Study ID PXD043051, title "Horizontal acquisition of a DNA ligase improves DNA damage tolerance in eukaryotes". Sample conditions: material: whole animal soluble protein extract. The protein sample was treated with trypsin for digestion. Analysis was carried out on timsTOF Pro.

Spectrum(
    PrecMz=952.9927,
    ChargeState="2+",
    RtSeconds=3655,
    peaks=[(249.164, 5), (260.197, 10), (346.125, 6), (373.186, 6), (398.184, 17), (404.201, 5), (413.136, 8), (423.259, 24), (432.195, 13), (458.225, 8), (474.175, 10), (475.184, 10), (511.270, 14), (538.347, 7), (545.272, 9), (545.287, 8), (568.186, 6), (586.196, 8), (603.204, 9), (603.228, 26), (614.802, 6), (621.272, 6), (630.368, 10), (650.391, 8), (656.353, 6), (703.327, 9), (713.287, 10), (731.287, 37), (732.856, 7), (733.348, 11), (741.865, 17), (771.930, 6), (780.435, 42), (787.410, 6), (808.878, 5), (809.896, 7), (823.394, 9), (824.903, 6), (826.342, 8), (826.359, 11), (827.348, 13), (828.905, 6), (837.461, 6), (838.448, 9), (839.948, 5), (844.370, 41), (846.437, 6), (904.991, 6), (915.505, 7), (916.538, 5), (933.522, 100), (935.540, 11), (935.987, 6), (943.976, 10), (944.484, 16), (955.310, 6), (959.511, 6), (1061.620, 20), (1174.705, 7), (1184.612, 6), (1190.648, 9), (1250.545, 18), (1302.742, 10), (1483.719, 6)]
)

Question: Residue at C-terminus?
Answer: That is lysine (K).

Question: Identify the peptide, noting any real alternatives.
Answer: TEDQEQLKPWNLYLK
P(correct): 99%
Competing matches: none

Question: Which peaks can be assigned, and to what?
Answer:
y2	260.197
b3	346.125
PWN internal	398.184
y3	423.259
PWNL internal	511.270
b5-NH3	586.196
b5	603.228
y5	650.391
b6	731.287
b12-H2O^2+	732.856
b12-NH3^2+	733.348
b12^2+	741.865
y12-NH3^2+	771.930
y12^2+	780.435
b13^2+	823.394
b7-H2O	826.359
b7-NH3	827.348
b7	844.370
y7	933.522
p-H2O^2+	943.976
p-NH3^2+	944.484
y8	1061.620
y9	1174.705

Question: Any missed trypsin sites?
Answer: No missed sites.